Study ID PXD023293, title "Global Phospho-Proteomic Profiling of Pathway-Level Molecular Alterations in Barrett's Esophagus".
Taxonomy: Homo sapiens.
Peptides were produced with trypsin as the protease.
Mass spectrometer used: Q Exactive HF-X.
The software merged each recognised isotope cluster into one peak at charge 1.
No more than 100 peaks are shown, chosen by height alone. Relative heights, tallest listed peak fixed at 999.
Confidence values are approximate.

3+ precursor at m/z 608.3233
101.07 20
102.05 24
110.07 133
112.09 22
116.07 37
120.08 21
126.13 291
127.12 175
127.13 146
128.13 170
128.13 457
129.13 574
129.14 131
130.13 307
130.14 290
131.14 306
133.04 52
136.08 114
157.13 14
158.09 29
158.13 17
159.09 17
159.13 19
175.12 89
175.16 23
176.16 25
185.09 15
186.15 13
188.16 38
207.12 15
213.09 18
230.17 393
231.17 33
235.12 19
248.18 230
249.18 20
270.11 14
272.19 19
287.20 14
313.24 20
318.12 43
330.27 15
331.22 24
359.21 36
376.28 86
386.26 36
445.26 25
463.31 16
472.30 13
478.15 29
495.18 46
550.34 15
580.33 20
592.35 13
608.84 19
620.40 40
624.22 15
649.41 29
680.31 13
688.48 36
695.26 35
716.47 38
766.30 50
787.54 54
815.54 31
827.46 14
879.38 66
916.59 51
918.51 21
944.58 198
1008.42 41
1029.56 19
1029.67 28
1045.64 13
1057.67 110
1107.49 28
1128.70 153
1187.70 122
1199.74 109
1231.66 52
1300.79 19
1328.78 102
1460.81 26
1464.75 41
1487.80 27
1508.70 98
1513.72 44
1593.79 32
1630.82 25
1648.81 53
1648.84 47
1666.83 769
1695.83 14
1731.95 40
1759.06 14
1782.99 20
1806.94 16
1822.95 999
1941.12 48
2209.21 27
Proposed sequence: [TMT6plex]-EK[TMT6plex]VELAAEC[Carbamidomethyl]C[Carbamidomethyl]R
Reliability: 99%
Mods: a TMT 6/10/11-plex tag on the N-terminus, a TMT 6/10/11-plex tag on K2, carbamidomethylation on C9 and carbamidomethylation on C10
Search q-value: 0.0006
Source protein: Rho guanine nucleotide exchange factor 1 (ARHGEF1, Q92888)
Residues: 586-596
Measured neutral mass: 1821.948 Da
Labelled peaks:
imm. E: 102.05
imm. R-NH3: 112.09
reporter: 126.13
reporter: 127.12
reporter: 127.13
reporter: 128.13
reporter: 128.13
reporter: 129.13
reporter: 129.14
reporter: 130.13
reporter: 130.14
reporter: 131.14
imm. C(cam): 133.04
y_1-NH3: 158.09
y_1: 175.12
cleaved tag: 230.17
cleaved tag M+1: 231.17
y_2-NH3: 318.12
a_1: 331.22
b_1: 359.21
y_3-NH3: 478.15
y_3: 495.18
y_4: 624.22
a_2: 688.48
y_5: 695.26
b_2: 716.47
y_6: 766.30
a_3: 787.54
b_3: 815.54
y_7: 879.38
a_4: 916.59
b_4: 944.58
y_8: 1008.42
a_5: 1029.67
b_5: 1057.67
y_9: 1107.49
b_6: 1128.70
b_7: 1199.74
a_8: 1300.79
b_8: 1328.78
y_10: 1464.75
b_10-H2O: 1630.82
b_10: 1648.84
prec: 1822.95